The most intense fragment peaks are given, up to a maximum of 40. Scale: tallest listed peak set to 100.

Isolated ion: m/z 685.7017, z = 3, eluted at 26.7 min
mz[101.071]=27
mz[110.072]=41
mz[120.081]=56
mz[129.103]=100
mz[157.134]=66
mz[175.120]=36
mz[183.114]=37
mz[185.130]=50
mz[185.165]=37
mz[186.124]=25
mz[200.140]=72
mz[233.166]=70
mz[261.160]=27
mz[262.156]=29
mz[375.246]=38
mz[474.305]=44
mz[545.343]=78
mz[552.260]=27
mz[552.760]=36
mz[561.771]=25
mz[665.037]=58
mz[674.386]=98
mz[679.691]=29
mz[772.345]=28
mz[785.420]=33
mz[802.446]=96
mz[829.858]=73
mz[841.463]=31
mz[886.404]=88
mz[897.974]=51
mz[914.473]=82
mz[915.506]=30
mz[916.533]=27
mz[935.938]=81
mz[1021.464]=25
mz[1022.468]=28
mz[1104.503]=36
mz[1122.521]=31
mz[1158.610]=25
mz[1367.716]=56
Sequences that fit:
1. IFNGAGKPLDGGPEIIAEEK, probability 0.60
Neutral mass: 2054.083 Da
Ions assigned: 129.103: y1-H2O | 233.166: a2 | 120.081: F immonium | 1367.716: y13 | 897.974: y18++ | 785.420: b8 | 679.691: p-H2O+++ | 261.160: b2

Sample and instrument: Species in the dataset: Nitratidesulfovibrio vulgaris str. Hildenborough and Methanococcus maripaludis S2. Sample conditions: material: whole cells; medium: CCMA medium, anaerobic, 37 °C; time: stationary phase. The sample was digested using trypsin. Instrument: Orbitrap Exploris 480; fragmentation: HCD.